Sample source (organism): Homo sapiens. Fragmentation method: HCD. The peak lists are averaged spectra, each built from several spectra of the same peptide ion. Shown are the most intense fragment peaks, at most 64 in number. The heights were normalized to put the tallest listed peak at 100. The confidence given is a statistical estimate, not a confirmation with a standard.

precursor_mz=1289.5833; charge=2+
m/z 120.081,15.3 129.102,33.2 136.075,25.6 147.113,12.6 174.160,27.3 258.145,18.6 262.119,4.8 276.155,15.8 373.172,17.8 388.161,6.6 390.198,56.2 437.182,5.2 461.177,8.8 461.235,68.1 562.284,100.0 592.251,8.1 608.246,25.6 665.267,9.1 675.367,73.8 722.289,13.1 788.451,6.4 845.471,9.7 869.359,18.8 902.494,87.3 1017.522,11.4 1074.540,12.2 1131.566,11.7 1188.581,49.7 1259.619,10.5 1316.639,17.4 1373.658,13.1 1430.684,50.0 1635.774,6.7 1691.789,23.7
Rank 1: GGYGSGFGGFGGFGGGAGGGDGGILTANEK (99%)
Theoretical neutral mass: 2577.1520 Da
Explained intensity: 94%
Cleavages seen: 18 of 29
Protein: Keratin, type I cytoskeletal 9 (KRT9, P35527)
Peaks accounted for:
m/z 120.081,15.3[imm(F)] 129.102,33.2[y1-H2O+] 136.075,25.6[imm(Y)] 147.113,12.6[y1+] 174.160,27.3[none] 258.145,18.6[y2-H2O+] 262.119,4.8[GFG internal] 276.155,15.8[y2+] 373.172,17.8[y3-NH3+] 388.161,6.6[none] 390.198,56.2[y3+] 437.182,5.2[none] 461.177,8.8[b6-H2O+] 461.235,68.1[y4+] 562.284,100.0[y5+] 592.251,8.1[none] 608.246,25.6[b7-H2O+] 665.267,9.1[b8-H2O+] 675.367,73.8[y6+] 722.289,13.1[b9-H2O+] 788.451,6.4[y7+] 845.471,9.7[y8+] 869.359,18.8[b10-H2O+] 902.494,87.3[y9+] 1017.522,11.4[y10+] 1074.540,12.2[y11+] 1131.566,11.7[y12+] 1188.581,49.7[y13+] 1259.619,10.5[y14+] 1316.639,17.4[y15+] 1373.658,13.1[y16+] 1430.684,50.0[y17+] 1635.774,6.7[none] 1691.789,23.7[y20+]